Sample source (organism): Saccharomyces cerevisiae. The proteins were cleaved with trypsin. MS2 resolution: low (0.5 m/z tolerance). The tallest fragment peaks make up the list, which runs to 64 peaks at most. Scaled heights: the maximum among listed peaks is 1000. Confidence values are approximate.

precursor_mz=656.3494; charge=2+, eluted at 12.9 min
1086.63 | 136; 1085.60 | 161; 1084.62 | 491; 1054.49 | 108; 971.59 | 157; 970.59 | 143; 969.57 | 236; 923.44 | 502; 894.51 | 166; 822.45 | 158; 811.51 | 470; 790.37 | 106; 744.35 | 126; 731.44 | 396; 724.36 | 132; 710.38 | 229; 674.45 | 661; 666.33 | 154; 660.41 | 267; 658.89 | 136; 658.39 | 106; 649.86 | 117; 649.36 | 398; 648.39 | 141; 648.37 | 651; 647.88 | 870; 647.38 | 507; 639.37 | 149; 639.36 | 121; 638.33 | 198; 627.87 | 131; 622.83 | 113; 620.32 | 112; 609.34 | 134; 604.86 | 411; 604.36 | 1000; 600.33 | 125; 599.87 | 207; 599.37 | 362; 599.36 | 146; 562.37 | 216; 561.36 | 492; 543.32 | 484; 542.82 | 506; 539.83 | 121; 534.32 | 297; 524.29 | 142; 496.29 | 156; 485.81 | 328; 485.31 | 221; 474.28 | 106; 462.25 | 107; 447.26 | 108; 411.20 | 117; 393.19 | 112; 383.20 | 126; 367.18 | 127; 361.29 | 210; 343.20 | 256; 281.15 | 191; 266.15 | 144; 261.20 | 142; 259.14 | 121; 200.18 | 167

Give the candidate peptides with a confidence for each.
NIDGTHIAETLK, very strong, 99%

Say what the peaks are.
361.29 = y3, 561.36 = y5, 674.45 = y6, 811.51 = y7, 969.57 = y9, 485.31 = y9++, 1084.62 = y10, 542.82 = y10++, 599.37 = y11++, 343.20 = b3, 638.33 = b6, 822.45 = b8, 894.51 = y8-H2O, 383.20 = b4-NH3, 620.32 = b6-H2O, 200.18 = a2, 647.38 = precursor-H2O++, 562.37 = y5 isotope, 970.59 = y9 isotope, 1085.60 = y10 isotope